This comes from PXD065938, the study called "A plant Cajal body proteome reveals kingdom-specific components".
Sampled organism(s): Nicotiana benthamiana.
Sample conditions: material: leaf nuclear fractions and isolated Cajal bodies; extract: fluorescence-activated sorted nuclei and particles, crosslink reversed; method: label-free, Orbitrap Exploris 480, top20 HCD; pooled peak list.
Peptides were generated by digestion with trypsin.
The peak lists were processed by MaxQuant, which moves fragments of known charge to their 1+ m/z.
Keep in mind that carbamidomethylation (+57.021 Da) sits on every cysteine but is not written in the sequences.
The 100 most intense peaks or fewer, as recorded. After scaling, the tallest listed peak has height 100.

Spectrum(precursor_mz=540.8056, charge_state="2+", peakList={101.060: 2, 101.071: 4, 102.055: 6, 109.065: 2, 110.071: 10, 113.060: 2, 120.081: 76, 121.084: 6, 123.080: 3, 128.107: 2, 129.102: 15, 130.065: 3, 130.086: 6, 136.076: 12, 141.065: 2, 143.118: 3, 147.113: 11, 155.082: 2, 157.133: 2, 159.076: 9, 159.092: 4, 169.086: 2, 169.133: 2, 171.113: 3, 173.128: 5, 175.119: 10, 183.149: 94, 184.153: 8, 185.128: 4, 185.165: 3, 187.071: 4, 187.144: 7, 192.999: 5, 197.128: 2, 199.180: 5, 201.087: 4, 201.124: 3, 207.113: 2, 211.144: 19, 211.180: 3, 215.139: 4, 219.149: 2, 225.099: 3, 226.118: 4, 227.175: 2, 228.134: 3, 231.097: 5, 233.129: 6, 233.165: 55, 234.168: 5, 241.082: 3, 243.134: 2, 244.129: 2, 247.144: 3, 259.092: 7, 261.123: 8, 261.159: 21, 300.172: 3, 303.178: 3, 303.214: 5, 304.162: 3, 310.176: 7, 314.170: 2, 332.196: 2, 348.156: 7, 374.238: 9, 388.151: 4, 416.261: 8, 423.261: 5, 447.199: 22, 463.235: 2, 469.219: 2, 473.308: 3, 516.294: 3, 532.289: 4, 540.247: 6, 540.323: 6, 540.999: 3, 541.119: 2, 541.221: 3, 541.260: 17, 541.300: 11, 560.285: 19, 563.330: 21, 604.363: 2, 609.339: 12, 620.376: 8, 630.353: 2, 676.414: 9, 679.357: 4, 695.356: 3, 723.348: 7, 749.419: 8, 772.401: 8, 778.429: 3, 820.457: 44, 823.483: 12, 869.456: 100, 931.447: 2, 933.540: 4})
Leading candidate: FIAEFVLNK
Assignment confidence: almost certain, 99%
Chemical formula: C53H81N11O13; Mass error: -4.5 ppm; Matched intensity: 32%; Bonds covered: 8 of 8
Identified fragments: 120.08 = F immonium, 233.17 = a2, 820.46 = b7, 261.16 = b2, 129.10 = y1-18, 147.11 = y1, 374.24 = y3, 620.38 = y5, 749.42 = y6, 348.16 = internal AEF, 121.08 = F immonium isotope, 130.09 = y1-17, 102.06 = E immonium, 234.17 = a2 isotope, 933.54 = y8, 532.29 = prec-17^2, 473.31 = y4, 332.20 = b3, 314.17 = internal IAE, 244.13 = y2-17